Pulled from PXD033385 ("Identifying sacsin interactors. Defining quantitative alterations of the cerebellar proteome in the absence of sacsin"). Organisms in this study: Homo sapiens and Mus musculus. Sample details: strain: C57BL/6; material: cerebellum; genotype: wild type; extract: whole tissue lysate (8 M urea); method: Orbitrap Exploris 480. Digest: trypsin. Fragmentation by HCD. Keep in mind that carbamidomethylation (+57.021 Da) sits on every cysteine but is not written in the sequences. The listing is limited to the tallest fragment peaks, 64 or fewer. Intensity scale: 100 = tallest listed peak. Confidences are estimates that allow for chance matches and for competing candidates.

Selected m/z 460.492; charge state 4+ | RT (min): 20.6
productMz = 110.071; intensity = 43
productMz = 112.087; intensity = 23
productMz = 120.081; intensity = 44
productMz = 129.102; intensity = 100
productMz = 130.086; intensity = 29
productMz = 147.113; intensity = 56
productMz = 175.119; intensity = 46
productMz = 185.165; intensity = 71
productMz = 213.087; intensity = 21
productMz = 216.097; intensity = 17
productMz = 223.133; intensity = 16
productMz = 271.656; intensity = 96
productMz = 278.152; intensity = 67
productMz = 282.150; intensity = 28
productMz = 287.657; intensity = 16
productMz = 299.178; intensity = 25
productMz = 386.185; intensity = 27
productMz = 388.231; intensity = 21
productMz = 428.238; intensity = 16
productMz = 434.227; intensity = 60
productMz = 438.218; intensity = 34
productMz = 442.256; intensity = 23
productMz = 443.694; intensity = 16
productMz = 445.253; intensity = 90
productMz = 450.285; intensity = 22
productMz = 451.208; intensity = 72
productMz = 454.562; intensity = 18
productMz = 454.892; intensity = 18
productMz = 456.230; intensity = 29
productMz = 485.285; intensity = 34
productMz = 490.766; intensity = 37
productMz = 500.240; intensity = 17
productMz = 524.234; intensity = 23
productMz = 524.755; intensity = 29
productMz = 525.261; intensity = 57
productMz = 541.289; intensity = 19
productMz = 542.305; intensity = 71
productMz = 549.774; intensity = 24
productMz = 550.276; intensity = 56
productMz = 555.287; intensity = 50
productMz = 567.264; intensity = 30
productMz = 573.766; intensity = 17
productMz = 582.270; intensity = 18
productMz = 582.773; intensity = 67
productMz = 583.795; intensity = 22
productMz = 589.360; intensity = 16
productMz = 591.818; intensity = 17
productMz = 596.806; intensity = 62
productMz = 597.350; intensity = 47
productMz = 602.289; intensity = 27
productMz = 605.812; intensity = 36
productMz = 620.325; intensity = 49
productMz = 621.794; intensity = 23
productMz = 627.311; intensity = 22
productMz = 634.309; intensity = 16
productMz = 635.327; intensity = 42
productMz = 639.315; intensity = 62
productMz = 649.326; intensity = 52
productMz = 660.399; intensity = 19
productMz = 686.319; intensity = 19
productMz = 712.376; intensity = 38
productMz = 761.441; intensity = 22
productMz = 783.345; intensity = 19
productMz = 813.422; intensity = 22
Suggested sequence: STRGPRPDLETSPGAAAR
Estimated probability: 90%
Chemical formula: C75H127N27O27
Theoretical neutral mass: 1837.9395 Da
Bonds covered: 8 of 17
Source protein: Capping protein, Arp2/3 and myosin-I linker protein 2 (Carmil2, Q3V3V9)
Position in protein: 997-1014
Organism: Mus musculus
Neutral mass: 1837.939 Da
Ions assigned: 112.087 imm(R-NH3) | 175.119 y1 | 271.656 y6(2+) | 388.231 y4 | 434.227 b8(2+) | 445.253 y5 | 456.230 precursor-NH3(4+) | 490.766 b9(2+) | 542.305 y6 | 555.287 b10(2+) | 583.795 y12-H2O(2+) | 596.806 b11-H2O(2+) | 605.812 b11(2+) | 649.326 b12(2+) | 712.376 y8-H2O